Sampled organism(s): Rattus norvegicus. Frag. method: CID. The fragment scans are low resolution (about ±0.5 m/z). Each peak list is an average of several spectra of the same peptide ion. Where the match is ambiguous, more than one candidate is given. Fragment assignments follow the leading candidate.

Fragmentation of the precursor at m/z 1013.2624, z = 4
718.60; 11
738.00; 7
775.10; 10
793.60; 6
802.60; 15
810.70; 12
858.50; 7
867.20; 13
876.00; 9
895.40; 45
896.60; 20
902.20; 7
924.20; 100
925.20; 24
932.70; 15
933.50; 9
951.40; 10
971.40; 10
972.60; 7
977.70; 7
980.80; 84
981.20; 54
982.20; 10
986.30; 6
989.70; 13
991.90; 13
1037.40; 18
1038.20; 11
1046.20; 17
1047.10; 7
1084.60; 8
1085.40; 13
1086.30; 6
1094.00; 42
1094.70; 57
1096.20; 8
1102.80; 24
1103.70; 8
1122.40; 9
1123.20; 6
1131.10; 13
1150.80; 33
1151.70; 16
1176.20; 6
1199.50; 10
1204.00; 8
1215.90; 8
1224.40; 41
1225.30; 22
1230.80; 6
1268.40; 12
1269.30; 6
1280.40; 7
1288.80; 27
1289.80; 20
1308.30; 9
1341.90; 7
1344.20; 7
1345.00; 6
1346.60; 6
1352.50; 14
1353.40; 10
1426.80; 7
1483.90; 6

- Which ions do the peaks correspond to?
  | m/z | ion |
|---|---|
| 718.60 | y_12^2 |
| 775.10 | y_13^2 |
| 895.40 | y_16^2 |
| 924.20 | y_17^2 |
| 980.80 | y_18^2 |
| 1094.00 | y_20^2 |
| 1150.80 | y_21^2 |
| 1224.40 | y_22^2 |
| 1288.80 | y_23^2 |
| 951.40 | y_25^3 |
| 971.40 | b_9 |
| 1084.60 | b_10 |
| 1199.50 | b_11 |
| 738.00 | b_13^2 |
| 802.60 | b_14^2 |
| 876.00 | b_15^2 |
| 932.70 | b_16^2 |
| 1046.20 | b_18^2 |
| 1102.80 | b_19^2 |
| 1131.10 | b_20^2 |
| 867.20 | y_15^2 or b_15-18^2 |
| 989.70 | b_17^2 or y_26^3 |
| 1308.30 | b_24^2 or y_35^3 |
| 972.60 | b_9 13C |

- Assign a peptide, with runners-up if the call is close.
  KLDLNSDGQLDFQEFLNLIGGLAIAC(cam)HESFLQTSQK
Chance of being right: 0.99
Competing matches: none found

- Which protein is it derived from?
  Protein S100-A11 (S100a11, Q6B345), residues 61 to 96.

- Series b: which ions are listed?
  b9, b10, b11, b13, b14, b15, b16, b18, b19 and b20.

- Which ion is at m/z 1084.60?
  For m/z 1084.60, the assignment is b_10: the first 10 residues (KLDLNSDGQL), charge 1+.

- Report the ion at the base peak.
  m/z 924.20 is labelled y_17^2, which refers to the last 17 residues (GGLAIACHESFLQTSQK), charge 2+.